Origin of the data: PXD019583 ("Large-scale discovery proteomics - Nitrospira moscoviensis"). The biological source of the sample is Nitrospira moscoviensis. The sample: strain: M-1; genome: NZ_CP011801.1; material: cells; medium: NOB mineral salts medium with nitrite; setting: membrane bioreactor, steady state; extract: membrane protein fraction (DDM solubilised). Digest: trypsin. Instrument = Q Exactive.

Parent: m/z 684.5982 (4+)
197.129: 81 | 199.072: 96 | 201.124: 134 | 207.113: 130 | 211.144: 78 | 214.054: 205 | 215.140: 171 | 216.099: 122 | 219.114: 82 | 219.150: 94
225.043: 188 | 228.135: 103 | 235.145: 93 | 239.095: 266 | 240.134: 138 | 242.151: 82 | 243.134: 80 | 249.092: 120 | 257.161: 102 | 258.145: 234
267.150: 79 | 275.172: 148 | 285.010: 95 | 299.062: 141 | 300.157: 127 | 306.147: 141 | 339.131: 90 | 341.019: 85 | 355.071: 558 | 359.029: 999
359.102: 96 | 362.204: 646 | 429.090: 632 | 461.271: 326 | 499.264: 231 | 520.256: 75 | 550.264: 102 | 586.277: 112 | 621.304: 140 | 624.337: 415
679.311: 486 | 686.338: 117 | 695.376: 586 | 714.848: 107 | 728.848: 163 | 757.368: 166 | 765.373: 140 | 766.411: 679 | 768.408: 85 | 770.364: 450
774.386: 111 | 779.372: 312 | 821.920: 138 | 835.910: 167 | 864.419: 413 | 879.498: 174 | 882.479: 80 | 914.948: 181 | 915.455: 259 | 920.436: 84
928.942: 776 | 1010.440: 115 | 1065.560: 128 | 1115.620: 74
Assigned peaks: y2 +QK (275.17) | y3 +S (362.20) | y4 +V (461.27) | y5 +Y (624.34) | y6 +A (695.38) | y7 +A (766.41) | y8 +L (879.50) | y10 +GE (1065.56) | b5 (499.26) | b11++ (586.28) | b13++ +GE (679.31) | b14++ +V (728.85) | b15++ +T (779.37) | b16++ +L (835.91) | b17++ +G (864.42) | b18++ +E (928.94) | y2-H2O (257.16) | y2-NH3 (258.15) | b10-NH3++ (520.26) | b15-H2O++ (770.36) | b18-NH3++ (920.44) | int TL-H2O (197.13) | int VT (201.12) | int TL (215.14) | int TN (216.10) | int EL (243.13) | int LGE (300.16) | int AAY (306.15)
Top hit: GLRGDADTNRDGEVTLGELAAYVSQK (very high)
Precursor error: +4.2 ppm
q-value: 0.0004
Species: Nitrospira moscoviensis